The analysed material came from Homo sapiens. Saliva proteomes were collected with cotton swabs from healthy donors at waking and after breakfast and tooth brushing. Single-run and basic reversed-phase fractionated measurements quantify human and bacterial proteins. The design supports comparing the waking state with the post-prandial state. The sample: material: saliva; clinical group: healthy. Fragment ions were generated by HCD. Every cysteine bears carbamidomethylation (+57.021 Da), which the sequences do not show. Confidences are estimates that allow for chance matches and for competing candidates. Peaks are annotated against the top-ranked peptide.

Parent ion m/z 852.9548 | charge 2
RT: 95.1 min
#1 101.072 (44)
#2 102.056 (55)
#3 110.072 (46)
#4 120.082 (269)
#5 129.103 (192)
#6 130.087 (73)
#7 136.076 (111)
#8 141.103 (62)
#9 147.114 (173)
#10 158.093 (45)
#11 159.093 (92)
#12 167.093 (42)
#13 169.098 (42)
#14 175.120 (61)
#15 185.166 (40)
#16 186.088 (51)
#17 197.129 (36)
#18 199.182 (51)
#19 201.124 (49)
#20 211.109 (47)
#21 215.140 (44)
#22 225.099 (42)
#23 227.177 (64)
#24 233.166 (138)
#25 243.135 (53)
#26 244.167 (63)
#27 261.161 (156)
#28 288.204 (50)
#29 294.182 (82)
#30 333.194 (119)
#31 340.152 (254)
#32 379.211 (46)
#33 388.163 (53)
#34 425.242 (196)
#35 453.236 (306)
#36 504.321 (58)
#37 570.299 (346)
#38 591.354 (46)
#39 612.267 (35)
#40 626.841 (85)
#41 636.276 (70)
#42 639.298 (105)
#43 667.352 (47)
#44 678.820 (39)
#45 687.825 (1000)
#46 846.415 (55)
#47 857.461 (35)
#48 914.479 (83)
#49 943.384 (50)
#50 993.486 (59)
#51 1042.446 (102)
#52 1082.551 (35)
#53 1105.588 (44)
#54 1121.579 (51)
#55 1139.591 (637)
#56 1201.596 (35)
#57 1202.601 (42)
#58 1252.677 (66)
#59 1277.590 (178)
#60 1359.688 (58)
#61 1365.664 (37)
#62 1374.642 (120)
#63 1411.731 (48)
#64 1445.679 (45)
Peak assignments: 101.072 = imm Q, 102.056 = imm E, 110.072 = imm H, 120.082 = imm F, 129.103 = y1-18, 130.087 = y1-17, 147.114 = y1, 211.109 = b2, 294.182 = y2, 340.152 = b3, 425.242 = a4, 453.236 = b4, 504.321 = y4, 570.299 = y10^2+, 591.354 = y5, 626.841 = y11^2+, 636.276 = internal PQGHES, 857.461 = y7, 914.479 = y8, 1121.579 = y10-18, 1139.591 = y10, 1201.596 = b11, 1202.601 = b11 iso1, 1252.677 = y11, 1411.731 = b13
Matches:
  [-17.0265]-QVEILPQGHESPIFK (prob. 99%)
Modifications: cyclisation to pyroglutamate on the N-terminus; Theoretical neutral mass: 1703.8883 Da; Mass error: +4.0 ppm; Explained intensity: 49%; Bonds covered: 10 of 14; Source protein: Macrophage-capping protein (CAPG, P40121); Residues: 327-341; Taxon: Homo sapiens; Observed mass: 1703.895 Da